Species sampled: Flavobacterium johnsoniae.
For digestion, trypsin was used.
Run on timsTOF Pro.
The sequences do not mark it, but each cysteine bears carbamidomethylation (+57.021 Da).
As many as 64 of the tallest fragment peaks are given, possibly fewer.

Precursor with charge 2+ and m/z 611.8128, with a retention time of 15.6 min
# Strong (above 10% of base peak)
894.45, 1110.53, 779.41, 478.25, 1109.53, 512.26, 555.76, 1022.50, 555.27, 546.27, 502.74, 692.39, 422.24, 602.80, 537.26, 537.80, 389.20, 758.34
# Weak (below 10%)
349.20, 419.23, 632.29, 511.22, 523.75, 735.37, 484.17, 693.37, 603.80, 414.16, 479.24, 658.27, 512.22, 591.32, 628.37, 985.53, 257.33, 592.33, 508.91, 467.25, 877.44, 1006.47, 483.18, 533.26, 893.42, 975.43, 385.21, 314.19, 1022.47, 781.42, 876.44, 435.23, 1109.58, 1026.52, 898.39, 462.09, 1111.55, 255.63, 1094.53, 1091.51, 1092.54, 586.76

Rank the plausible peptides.
1. ISQDSTLETTK (0.99)

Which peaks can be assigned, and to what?
y4 478.25; y9-H2O^2 502.74; y10-H2O^2 546.27; y10^2 555.27; parent-H2O^2 602.80; b6 632.29; y6 692.39; y7 779.41; y8-H2O 876.44; y8 894.45; y9 1022.50; y10-H2O 1091.51; y10 1109.53

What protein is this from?
DUF4349 domain-containing protein (SAMN05444388_106126, A0A1M5PZ64), residues 113 to 123.

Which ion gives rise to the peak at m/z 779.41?
The peak at m/z 779.41 is the ion y7, which here means the last 7 residues (STLETTK), charge 1+.

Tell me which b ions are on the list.
b6.

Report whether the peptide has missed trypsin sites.
Zero missed sites.